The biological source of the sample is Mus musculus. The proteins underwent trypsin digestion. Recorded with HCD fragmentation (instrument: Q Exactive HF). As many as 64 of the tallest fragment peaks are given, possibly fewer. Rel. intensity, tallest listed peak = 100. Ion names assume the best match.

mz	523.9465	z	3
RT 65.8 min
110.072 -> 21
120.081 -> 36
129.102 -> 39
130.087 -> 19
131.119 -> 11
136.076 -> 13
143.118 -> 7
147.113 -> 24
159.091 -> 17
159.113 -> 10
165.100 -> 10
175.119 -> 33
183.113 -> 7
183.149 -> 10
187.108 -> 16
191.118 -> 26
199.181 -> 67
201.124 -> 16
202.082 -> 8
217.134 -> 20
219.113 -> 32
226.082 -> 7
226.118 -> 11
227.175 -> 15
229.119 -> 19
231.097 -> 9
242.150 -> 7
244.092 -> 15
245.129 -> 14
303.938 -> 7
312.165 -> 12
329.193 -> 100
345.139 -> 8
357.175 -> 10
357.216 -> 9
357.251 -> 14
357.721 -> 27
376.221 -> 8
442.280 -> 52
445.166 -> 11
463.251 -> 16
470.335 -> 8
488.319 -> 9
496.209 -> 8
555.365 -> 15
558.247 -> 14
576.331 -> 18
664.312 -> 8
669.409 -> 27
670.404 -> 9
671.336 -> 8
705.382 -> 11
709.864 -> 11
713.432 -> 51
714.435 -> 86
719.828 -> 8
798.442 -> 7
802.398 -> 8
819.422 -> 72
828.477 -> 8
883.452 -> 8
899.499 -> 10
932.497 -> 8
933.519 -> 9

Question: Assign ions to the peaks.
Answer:
ion	m/z
y1 +R	175.119
y3 +PG	329.193
y3^2	165.100
y4 +L	442.280
y5 +L	555.365
y6 +N	669.409
y7 +E	798.442
y8 +T	899.499
b2 +SN	202.082
b4 +QD	445.166
b5 +L	558.247
b6 +I	671.336
y3-NH3	312.165
int. TEN	345.139
int. QDL	357.175

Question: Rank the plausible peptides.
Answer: SNQDLITENLLPGR (confident)

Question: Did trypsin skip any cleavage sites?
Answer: Count: 0.

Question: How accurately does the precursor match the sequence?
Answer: m/z (calc) = 523.9459; error = +1.2 ppm.

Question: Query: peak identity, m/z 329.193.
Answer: m/z 329.193 is labelled y3, which refers to the last 3 residues (PGR), charge 1+.